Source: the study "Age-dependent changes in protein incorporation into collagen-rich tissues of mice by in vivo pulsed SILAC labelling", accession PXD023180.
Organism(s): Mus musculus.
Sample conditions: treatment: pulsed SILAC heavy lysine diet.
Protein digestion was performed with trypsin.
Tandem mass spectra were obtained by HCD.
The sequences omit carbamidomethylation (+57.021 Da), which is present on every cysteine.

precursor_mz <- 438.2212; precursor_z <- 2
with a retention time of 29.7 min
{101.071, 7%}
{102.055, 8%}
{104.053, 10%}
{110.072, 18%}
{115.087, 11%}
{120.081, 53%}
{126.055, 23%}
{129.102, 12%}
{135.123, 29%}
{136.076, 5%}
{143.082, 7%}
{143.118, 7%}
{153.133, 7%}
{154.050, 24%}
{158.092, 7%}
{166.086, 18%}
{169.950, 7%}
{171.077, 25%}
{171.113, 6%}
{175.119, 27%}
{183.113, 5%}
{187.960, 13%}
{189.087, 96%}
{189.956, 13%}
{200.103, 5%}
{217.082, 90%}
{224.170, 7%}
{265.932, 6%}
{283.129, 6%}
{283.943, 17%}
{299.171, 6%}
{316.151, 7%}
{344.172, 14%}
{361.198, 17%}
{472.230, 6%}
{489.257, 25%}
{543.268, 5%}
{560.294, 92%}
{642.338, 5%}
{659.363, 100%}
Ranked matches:
1. ESVRNDR - 60%
Precursor neutral mass: 874.428 Da
Assignments:
m/z 659.363: y5
m/z 189.087: a2
m/z 560.294: y4
m/z 217.082: b2
m/z 175.119: y1
m/z 102.055: a1
m/z 316.151: b3
m/z 158.092: y1-NH3
m/z 543.268: y4-NH3
m/z 642.338: y5-NH3